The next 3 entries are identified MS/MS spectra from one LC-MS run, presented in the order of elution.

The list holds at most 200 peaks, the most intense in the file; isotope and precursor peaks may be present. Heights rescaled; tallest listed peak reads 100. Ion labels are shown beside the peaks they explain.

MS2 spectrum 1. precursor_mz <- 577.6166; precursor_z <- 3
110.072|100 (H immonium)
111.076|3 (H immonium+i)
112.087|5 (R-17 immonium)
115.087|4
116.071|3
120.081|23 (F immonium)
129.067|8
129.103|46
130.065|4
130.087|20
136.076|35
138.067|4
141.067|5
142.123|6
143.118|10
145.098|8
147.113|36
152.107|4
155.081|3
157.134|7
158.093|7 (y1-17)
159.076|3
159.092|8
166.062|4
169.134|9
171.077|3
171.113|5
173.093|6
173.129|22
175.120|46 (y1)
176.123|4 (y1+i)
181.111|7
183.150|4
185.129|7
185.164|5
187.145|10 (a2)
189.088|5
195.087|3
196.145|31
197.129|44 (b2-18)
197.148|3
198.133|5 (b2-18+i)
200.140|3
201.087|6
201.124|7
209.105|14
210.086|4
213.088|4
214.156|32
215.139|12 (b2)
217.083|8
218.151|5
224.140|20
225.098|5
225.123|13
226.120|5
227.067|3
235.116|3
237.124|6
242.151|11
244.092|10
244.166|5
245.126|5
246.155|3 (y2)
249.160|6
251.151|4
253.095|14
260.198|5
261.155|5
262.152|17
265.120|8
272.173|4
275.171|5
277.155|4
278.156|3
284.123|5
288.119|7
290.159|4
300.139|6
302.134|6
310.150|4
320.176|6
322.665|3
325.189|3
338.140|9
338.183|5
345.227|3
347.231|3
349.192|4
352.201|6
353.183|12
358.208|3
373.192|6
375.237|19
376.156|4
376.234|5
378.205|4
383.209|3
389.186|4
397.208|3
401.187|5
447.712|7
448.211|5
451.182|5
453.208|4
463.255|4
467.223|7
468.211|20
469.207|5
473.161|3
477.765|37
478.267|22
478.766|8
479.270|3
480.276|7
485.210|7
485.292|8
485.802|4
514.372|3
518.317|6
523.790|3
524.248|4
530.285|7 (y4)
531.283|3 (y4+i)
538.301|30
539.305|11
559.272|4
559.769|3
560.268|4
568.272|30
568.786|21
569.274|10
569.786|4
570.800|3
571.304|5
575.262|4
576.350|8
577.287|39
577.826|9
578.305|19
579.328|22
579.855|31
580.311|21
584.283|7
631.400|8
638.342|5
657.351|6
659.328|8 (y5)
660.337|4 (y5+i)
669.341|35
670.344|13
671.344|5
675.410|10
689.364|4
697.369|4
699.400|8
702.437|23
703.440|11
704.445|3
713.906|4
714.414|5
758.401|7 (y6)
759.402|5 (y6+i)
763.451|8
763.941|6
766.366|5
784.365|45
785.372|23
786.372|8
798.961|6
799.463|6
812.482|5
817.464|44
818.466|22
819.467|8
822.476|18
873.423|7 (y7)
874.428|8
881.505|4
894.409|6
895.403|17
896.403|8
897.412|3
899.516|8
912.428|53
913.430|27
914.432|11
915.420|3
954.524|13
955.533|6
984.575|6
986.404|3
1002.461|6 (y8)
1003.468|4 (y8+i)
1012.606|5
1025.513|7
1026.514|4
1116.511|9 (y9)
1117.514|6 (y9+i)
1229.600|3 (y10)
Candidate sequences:
#1 LTSEALNEDVEFHAR - 99%
PTMs: none
Theoretical neutral mass: 1729.8271 Da
Cleavages seen: 10 of 14
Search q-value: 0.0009
Probable co-eluting peptide: SLHDAIMIVR (2+, m/z 577.82): 201.124: b2, 338.183: b3, 453.208: b4, 518.317: y4, 524.248: b5, 631.400: y5, 702.437: y6, 817.464: y7, 954.524: y8

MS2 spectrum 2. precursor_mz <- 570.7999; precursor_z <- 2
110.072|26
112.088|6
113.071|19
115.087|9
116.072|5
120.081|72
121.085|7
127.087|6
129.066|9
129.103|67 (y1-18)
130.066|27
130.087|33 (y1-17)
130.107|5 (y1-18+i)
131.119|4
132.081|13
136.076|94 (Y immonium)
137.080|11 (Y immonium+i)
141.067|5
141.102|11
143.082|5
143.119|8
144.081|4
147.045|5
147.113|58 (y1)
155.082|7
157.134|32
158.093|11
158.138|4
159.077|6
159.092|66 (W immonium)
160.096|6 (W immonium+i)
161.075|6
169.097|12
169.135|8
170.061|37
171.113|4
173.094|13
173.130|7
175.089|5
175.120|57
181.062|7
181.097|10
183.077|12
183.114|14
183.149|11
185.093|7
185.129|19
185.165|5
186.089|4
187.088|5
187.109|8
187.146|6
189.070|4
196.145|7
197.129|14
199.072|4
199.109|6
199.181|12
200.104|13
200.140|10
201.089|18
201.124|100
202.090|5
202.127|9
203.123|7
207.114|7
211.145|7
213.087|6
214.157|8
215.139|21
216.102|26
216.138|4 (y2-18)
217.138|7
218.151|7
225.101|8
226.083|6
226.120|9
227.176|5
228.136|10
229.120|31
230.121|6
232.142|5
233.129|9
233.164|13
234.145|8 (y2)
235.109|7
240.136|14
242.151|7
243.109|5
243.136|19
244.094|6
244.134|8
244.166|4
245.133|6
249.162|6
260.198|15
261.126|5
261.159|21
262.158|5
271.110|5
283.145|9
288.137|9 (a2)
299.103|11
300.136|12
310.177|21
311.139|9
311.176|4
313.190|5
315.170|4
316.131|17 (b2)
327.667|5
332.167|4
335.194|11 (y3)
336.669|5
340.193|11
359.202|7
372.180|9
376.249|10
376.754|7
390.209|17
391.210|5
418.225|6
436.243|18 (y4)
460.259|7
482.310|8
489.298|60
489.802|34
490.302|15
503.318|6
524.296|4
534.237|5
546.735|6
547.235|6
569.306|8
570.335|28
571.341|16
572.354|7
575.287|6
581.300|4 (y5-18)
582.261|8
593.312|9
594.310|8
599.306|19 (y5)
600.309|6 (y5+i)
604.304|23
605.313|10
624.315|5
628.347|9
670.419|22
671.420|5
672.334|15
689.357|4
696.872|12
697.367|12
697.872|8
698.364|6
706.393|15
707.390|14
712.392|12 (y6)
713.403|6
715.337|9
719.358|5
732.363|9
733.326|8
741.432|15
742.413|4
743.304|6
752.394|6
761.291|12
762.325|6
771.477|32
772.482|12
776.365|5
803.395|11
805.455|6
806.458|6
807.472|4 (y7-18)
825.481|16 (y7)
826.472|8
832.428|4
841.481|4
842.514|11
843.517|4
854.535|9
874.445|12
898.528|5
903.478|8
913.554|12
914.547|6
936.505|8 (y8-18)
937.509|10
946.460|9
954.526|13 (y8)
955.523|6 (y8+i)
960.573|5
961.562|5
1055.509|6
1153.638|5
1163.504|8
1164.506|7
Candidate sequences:
#1 WELIYTTSK - 99%
PTMs: none
Theoretical neutral mass: 1139.5863 Da
Cleavages seen: 8 of 8
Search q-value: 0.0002

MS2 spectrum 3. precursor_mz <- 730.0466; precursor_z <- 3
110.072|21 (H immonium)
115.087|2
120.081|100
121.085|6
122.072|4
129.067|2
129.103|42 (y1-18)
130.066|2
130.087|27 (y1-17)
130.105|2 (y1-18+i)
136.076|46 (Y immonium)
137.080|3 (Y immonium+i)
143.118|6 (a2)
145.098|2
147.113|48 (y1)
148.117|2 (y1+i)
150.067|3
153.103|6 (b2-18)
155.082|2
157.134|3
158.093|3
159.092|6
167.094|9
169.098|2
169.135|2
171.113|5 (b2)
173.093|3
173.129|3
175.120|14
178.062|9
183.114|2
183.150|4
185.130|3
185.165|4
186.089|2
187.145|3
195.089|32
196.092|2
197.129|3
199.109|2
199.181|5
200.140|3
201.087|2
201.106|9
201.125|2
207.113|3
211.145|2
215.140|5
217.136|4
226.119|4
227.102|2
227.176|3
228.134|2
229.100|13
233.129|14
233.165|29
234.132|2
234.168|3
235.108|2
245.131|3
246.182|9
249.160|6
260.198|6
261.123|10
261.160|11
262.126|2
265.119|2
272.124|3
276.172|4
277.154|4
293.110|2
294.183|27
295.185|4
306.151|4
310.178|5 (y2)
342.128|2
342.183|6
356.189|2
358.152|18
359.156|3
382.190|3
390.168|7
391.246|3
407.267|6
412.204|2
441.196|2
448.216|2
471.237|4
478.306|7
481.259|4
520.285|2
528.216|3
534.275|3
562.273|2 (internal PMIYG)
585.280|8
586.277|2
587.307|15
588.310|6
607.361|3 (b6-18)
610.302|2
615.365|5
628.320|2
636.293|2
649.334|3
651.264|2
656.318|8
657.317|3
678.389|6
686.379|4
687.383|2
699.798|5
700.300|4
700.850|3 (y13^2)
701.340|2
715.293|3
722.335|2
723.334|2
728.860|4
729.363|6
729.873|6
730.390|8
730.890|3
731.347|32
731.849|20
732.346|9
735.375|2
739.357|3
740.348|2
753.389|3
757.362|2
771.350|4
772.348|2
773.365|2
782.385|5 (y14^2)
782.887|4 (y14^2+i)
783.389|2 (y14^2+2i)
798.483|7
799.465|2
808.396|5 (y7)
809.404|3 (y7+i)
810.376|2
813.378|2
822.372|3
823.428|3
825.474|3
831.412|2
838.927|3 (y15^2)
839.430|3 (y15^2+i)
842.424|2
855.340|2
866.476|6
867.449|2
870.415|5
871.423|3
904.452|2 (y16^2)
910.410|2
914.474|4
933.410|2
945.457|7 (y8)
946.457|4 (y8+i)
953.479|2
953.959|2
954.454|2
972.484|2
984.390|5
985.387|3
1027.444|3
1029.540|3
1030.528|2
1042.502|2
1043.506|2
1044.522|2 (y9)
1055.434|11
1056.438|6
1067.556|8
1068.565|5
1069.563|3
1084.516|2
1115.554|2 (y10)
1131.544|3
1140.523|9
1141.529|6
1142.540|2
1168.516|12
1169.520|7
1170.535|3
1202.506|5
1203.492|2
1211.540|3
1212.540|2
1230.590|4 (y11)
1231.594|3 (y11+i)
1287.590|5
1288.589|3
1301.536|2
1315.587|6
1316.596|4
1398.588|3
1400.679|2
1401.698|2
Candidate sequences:
#1 LGIPMIYGIDAVHGNNNVYK - 90%
PTMs: none
Theoretical neutral mass: 2187.1147 Da
Cleavages seen: 12 of 19
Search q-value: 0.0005

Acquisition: Proteolysis: trypsin. Acquired with HCD fragmentation.